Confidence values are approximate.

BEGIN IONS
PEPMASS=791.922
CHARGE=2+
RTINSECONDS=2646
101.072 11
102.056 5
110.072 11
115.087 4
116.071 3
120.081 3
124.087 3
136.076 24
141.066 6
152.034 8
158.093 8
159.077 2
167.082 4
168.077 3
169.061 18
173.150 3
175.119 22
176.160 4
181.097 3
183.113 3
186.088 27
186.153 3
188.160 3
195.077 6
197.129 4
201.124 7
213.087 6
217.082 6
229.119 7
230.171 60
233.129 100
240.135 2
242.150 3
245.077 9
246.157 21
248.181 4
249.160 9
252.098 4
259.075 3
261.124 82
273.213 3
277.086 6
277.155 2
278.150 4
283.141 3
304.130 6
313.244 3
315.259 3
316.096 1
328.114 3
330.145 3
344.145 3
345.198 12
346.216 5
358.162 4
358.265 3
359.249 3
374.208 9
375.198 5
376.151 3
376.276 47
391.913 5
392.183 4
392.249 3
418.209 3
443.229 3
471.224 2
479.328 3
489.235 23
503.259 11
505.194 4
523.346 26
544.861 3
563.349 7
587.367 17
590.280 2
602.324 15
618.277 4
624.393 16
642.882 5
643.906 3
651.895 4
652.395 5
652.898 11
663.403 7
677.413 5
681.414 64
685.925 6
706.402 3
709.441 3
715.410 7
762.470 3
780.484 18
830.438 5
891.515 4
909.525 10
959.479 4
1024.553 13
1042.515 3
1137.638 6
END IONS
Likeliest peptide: GQPYIDEVGTFK(+229.16) (confidence 0.99)
Monoisotopic mass: 1581.8242 Da
Cleavages seen: 10 of 11
Protein: Myelin protein P0 (Mpz, A0A5F8MPM4)
Location: 85-96
Organism: Mus musculus
Neutral mass: 1581.829 Da
Peak identities: 681.414 = y4, 230.171 = whole tag, 376.276 = y1, 186.088 = b2, 523.346 = y2, 136.076 = immonium Y, 489.235 = internal-PYID, 780.484 = y5, 169.061 = b2-17, 624.393 = y3, 1024.553 = y7, 101.072 = immonium Q, 909.525 = y6, 374.208 = internal-PYI, 158.093 = a2, 663.403 = y4-18, 1137.638 = y8, 102.056 = immonium E, 392.183 = internal-YID, 891.515 = y6-18, 358.162 = internal-IDE, 618.277 = internal-PYIDE, 120.081 = immonium F, 358.265 = y1-18, 283.141 = b3, 344.145 = internal-DEV, 359.249 = y1-17, 762.470 = y5-18, 168.077 = b2-18

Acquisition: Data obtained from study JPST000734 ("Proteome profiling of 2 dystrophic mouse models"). The specimen is from Mus musculus. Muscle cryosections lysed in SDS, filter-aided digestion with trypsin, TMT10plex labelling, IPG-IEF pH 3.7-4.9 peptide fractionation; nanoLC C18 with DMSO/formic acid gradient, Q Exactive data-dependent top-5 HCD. Sample conditions: strain: C57BL/6 background; material: tibialis anterior muscle; health: mixed: healthy and Duchenne muscular dystrophy models; time: 80 weeks of age; multiplexed genotypes: wild type, mdx, mdx52 (3 mice each); fraction: IEF fraction 43. Proteolytic enzyme: trypsin. Tandem mass spectra were obtained on Q Exactive by means of HCD fragmentation.